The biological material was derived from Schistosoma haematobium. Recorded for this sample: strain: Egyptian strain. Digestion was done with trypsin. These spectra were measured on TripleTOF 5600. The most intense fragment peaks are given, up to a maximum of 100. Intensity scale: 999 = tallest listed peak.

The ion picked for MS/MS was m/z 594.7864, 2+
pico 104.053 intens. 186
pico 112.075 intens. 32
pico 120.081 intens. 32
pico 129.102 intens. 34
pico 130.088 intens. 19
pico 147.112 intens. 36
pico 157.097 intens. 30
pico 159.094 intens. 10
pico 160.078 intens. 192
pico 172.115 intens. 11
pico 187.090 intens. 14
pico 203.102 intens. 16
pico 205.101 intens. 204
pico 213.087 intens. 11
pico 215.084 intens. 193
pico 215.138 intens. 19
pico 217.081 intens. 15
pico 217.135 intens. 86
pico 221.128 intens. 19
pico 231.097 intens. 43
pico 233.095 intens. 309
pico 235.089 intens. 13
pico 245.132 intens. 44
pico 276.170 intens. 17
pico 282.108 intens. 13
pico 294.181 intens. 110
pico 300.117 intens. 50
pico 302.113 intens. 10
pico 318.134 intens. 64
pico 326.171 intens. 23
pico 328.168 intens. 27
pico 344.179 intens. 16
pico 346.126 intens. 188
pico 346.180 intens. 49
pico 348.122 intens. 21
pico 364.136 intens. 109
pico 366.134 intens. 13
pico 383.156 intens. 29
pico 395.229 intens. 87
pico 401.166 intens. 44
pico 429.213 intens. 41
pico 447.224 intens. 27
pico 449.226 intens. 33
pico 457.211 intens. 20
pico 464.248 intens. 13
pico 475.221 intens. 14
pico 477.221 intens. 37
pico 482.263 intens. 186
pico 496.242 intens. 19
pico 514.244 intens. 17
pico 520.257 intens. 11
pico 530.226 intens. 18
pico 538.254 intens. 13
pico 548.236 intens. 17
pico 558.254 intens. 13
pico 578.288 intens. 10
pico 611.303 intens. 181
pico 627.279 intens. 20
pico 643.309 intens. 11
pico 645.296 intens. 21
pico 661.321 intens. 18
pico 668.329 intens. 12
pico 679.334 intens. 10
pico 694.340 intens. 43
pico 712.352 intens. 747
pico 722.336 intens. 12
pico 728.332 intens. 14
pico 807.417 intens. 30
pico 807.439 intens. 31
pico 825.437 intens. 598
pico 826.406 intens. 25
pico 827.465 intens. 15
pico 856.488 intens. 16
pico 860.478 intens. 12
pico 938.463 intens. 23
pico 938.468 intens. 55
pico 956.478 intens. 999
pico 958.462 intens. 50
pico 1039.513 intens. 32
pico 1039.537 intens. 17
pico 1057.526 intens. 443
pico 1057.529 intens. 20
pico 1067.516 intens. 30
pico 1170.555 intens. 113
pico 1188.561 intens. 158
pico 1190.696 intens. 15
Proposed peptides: {"MTMLTESTFK": "99%"}
Modified residues: none
Elemental formula: C51H85N11O17S2
Species: Schistosoma haematobium
Measured neutral mass: 1187.558 Da
Order not shown by the fragments: none
Ion assignments:
- 147.112: y1
- 294.181: y2
- 395.229: y3
- 482.263: y4
- 611.303: y5
- 712.352: y6
- 825.437: y7
- 956.478: y8
- 1057.526: y9
- 233.095: b2
- 364.136: b3
- 477.221: b4
- 129.102: y1-H2O
- 130.088: y1-NH3
- 276.170: y2-H2O
- 464.248: y4-H2O
- 694.340: y6-H2O
- 938.463: y8-H2O
- 1039.513: y9-H2O
- 520.257: y9-H2O++
- 215.084: b2-H2O
- 346.126: b3-H2O
- 205.101: a2
- 449.226: a4
- 1188.561: precursor
- 203.102: internal-TE-CO
- 213.087: internal-TE-H2O
- 215.138: internal-LT
- 217.081: internal-ES
- 217.135: internal-ML-CO
- 231.097: internal-TE
- 245.132: internal-ML
- 326.171: internal-LTE-H2O
- 328.168: internal-TML-H2O
- 344.179: internal-LTE
- 346.180: internal-TML
- 475.221: internal-MLTE
- 104.053: imm M
- 120.081: imm F